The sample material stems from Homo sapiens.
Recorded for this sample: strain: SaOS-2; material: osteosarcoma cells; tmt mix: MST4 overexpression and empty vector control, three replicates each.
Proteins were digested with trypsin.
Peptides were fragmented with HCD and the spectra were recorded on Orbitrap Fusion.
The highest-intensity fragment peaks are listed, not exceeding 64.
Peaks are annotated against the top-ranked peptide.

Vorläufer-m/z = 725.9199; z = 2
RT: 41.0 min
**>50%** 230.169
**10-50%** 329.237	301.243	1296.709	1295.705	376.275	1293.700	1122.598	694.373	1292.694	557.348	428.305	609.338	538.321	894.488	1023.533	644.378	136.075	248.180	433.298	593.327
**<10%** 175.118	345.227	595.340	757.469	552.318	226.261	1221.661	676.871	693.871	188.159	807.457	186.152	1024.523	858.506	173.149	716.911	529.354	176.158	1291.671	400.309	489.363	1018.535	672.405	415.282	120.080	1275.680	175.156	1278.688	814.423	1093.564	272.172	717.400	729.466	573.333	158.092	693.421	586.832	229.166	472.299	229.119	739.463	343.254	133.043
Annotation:
376.275  y1 +K[+229.1629]
433.298  y2 +G
593.327  y3 +C[+57.0215]
694.373  y4 +T
807.457  y5 +L
894.488  y6 +S
1023.533  y7 +E
1122.598  y8 +V
329.237  b1 +[+229.1629]-V
428.305  b2 +V
557.348  b3 +E
644.378  b4 +S
757.469  b5 +L
858.506  b6 +T
1018.535  b7 +C[+57.0215]
415.282  y2-H2O
301.243  a1
400.309  a2
529.354  a3
729.466  a5
716.911  parent-H2O(2+)
717.400  parent-NH3(2+)
133.043  immonium C(cam)
230.169  tag ion
Rank 1: [+229.1629]-VVESLTC[+57.0215]GK[+229.1629]
How sure: 99%
Other candidates: none
Modifications: a TMT 6/10/11-plex tag on the N-terminus, carbamidomethylation on C7 and a TMT 6/10/11-plex tag on K9
Mass error: -1.0 ppm
Intensity explained: 56%
Cleavages seen: 8 of 8
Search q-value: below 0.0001
Organism: Homo sapiens
Order taken from the database: none